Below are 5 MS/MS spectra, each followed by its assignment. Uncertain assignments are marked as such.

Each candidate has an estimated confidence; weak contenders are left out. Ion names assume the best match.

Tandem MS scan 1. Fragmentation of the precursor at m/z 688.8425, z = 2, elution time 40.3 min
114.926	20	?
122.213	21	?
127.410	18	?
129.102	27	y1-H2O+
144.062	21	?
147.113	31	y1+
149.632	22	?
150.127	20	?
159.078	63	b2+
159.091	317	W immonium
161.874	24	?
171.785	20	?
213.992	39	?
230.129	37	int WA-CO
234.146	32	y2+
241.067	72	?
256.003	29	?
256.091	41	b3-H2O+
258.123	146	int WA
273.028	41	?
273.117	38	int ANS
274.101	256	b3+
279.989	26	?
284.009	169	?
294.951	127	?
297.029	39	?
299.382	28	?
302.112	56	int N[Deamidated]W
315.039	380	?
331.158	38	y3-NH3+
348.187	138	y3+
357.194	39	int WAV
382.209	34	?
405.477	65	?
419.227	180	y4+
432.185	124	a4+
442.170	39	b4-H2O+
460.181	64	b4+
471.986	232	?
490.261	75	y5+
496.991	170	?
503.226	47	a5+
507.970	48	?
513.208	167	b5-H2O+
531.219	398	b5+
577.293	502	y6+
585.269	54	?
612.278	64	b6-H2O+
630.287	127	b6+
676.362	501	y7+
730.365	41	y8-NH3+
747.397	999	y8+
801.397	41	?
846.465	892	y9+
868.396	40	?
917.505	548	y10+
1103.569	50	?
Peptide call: TGN[Deamidated]WAVAVSAANSK - 99%
Precursor error: -2.0 ppm; Protein: Interleukin-12 receptor subunit beta-2 (IL12RB2, Q99665); Protein's organism: Homo sapiens; Stretches of unproven order: T1-G2

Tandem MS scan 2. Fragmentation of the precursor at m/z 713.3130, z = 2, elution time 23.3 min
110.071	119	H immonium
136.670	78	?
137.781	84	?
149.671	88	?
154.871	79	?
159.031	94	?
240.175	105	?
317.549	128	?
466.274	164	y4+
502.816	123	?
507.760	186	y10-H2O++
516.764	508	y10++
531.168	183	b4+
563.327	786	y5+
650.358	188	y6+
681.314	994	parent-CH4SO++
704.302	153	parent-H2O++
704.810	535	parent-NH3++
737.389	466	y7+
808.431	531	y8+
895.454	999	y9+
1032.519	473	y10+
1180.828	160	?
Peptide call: DMM[Oxidation]HSASSPPPPR - 65%; alternatively DM[Oxidation]MHSASSPPPPR - 30%
Protein: Interleukin-12 receptor subunit beta-2 (IL12RB2, Q99665); Protein's organism: Homo sapiens

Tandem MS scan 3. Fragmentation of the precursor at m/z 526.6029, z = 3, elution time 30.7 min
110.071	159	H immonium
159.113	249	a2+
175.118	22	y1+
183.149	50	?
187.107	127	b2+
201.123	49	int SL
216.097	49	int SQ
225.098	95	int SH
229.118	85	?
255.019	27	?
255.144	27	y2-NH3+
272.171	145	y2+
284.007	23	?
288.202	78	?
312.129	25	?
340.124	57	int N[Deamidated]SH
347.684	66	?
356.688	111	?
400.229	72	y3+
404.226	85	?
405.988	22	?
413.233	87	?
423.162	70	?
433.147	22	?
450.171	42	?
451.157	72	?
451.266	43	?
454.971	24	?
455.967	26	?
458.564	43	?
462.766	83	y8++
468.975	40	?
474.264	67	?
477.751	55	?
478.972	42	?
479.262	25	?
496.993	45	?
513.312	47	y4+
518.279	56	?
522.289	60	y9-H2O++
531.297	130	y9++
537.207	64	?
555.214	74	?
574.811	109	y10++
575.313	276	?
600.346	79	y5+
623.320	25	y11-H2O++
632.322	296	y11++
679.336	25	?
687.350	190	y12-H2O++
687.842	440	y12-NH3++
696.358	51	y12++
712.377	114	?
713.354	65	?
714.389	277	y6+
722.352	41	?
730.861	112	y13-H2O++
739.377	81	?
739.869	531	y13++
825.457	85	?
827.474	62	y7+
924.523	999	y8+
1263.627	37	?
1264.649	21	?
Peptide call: VSQN[Deamidated]SHPINSLQPR - 98%
Precursor error: -5.6 ppm; Protein: Interleukin-12 receptor subunit beta-2 (IL12RB2, Q99665); Protein's organism: Homo sapiens; Stretches of unproven order: none

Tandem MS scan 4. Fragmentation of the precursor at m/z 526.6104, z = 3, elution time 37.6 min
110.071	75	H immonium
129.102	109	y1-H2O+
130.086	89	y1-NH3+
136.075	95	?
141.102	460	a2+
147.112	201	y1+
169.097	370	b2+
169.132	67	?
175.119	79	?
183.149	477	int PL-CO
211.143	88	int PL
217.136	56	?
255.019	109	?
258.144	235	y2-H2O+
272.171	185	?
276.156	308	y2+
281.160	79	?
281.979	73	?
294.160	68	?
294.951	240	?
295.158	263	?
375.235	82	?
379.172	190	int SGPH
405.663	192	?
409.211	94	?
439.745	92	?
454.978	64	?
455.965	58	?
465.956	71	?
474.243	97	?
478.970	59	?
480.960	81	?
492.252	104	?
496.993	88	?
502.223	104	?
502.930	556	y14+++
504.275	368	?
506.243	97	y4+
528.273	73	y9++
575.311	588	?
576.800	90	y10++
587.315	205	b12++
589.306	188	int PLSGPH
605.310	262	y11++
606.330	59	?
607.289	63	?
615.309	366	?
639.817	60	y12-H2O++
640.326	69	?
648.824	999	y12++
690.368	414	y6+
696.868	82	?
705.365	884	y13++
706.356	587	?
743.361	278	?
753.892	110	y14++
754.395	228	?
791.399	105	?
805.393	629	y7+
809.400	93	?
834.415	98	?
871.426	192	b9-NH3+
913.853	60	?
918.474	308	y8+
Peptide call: APLSGPHIN[Deamidated]AITEEK - 99%
Precursor error: -0.2 ppm; Protein: Interleukin-12 receptor subunit beta-2 (IL12RB2, Q99665); Protein's organism: Homo sapiens; Stretches of unproven order: A10-I11

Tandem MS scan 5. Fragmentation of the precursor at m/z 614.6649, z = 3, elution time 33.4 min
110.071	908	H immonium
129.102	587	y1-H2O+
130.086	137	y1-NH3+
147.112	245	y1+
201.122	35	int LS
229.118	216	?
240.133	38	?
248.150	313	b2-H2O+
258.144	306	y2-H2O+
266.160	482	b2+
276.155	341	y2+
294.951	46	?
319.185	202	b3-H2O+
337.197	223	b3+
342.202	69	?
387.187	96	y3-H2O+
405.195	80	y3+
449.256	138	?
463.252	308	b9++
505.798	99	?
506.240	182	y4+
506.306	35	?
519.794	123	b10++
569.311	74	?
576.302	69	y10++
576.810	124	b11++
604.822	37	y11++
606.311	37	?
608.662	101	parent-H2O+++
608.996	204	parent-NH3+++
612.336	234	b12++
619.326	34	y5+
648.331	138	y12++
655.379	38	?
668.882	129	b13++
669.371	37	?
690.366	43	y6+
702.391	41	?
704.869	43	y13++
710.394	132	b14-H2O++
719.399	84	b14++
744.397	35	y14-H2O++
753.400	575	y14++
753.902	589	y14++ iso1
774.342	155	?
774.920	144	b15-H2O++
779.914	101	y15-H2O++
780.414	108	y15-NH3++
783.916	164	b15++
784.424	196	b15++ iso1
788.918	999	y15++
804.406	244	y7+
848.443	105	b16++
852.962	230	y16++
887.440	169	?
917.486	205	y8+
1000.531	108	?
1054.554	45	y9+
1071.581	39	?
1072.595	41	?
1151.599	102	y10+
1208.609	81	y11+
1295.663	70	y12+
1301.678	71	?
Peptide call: HKAPLSGPHINAITEEK - 99%
Precursor error: -3.6 ppm; Protein: Interleukin-12 receptor subunit beta-2 (IL12RB2, Q99665); Protein's organism: Homo sapiens; Stretches of unproven order: none

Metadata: The sample comes from Homo sapiens. Enzyme used for proteolysis: trypsin. MS/MS fragmentation: HCD.